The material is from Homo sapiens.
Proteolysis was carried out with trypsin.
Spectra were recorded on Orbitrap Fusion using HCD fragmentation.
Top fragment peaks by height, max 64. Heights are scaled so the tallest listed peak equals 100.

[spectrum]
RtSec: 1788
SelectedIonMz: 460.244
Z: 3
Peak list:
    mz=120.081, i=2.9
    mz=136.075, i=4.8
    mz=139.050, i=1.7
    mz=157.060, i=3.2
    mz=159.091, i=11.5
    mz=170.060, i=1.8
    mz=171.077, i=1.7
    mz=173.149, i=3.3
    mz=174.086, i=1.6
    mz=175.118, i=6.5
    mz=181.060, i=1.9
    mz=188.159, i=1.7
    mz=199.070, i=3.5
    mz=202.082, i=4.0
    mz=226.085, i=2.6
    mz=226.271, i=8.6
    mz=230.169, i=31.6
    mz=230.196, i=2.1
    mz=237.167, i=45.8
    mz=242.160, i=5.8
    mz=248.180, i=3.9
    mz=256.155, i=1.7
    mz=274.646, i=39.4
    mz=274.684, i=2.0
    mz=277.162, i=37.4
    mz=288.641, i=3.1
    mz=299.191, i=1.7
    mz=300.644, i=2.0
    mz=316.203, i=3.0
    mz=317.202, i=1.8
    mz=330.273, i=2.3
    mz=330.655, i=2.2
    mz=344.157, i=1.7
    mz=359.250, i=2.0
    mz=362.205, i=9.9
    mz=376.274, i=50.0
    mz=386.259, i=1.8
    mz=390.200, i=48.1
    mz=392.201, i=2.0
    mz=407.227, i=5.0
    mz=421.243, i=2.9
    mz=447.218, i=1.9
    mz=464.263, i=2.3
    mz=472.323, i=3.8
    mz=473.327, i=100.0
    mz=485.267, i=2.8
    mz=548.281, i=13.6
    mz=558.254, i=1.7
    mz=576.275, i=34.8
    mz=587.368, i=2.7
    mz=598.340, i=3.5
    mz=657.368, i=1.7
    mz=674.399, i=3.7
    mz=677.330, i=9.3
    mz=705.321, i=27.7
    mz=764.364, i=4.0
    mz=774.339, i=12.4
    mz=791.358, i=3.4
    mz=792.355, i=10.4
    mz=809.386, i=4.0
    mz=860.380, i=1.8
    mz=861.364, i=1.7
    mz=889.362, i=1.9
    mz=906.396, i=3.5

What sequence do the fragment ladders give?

Precursor neutral mass is 1377.710 Da (m/z 460.244, charge state 3+).

y ions, from the C-terminus, starting at water plus a proton (19.018):
y1 376.274: +357.256 = K(+229.16)
y2 473.327: +97.053 = P
y3 587.368: +114.041 = N
y4 674.399: +87.031 = S
Last y ion to whole peptide (MH+): 704.32 = a gap that this step does not resolve

b ladder as read from the N-terminus, with a proton (1.007) as the base:
b1 390.200: +389.193 = C(+57.02) with the terminal +229.16
b2 576.275: +186.075 = W
b3 705.321: +129.046 = E
b4 792.355: +87.034 = S
b5 906.396: +114.041 = N
Step from the final b ion to the whole peptide (MH+ - H2O): 454.31 = maybe K(+229.16) + P; order not shown

Answer: the peptide is (tmt)-C(cam)WESNPK(tmt), with calculated mass 1377.712 Da.

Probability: 99%
Peak labels:
  159.091 imm. W
  174.086 SN-CO internal
  202.082 SN internal
  230.169 whole tag
  237.167 y2²⁺
  359.250 y1-NH3
  362.205 a1
  376.274 y1
  390.200 b1
  473.327 y2
  548.281 a2
  576.275 b2
  587.368 y3
  657.368 y4-NH3
  674.399 y4
  677.330 a3
  705.321 b3
  774.339 b4-H2O
  792.355 b4
  889.362 b5-NH3
  906.396 b5